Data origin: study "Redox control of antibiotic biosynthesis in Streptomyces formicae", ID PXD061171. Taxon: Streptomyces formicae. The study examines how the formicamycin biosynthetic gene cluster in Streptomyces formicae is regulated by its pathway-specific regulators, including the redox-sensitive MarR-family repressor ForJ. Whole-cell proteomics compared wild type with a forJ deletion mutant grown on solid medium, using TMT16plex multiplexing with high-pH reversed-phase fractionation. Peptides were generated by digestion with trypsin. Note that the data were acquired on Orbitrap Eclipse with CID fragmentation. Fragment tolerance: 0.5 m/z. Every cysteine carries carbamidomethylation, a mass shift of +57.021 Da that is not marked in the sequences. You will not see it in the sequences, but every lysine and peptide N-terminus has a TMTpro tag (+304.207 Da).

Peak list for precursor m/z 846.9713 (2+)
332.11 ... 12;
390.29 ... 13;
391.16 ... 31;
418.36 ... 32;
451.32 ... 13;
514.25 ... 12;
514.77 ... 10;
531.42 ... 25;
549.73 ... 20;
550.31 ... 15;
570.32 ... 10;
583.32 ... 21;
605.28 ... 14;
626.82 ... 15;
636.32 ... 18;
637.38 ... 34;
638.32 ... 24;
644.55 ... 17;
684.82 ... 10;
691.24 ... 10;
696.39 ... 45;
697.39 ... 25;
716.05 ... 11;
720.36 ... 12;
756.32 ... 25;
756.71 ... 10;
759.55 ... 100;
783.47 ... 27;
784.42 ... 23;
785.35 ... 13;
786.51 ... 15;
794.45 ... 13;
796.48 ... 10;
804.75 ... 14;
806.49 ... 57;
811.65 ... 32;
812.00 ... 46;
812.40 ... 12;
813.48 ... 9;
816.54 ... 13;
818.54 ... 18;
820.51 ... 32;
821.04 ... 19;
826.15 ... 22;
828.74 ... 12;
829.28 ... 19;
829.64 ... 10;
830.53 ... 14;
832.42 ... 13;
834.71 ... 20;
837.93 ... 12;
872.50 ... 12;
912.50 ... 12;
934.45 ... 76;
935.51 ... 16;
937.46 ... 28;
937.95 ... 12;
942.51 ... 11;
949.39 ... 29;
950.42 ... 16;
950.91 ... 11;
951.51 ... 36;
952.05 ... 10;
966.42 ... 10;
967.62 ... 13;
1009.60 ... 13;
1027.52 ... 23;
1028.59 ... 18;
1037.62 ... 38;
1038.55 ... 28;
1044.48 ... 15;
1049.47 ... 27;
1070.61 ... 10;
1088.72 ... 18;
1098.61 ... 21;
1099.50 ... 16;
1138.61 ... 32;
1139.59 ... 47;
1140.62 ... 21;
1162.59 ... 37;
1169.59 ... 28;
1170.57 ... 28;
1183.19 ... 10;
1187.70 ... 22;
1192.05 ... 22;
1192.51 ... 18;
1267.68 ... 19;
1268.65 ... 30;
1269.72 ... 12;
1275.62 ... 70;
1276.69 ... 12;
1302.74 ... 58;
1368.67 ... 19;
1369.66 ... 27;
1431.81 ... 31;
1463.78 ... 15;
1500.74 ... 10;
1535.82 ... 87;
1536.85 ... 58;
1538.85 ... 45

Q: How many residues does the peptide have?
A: The peptide has 12 residues.

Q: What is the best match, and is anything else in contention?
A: LLLDLSEVDESR (99%)

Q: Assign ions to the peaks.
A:
- y3, 391.16
- y5, 605.28
- y8, 934.45
- y9, 1049.47
- y10, 1162.59
- y11, 1275.62
- b1, 418.36
- b2, 531.42
- b3, 644.55
- b4, 759.55
- b5, 872.50
- b7, 1088.72
- b8, 1187.70
- b9, 1302.74
- b10, 1431.81
- b7-H2O, 1070.61
- b11-H2O, 1500.74
- a1, 390.29
- precursor-H2O++, 837.93
- y8 13C, 935.51
- y11 13C, 1276.69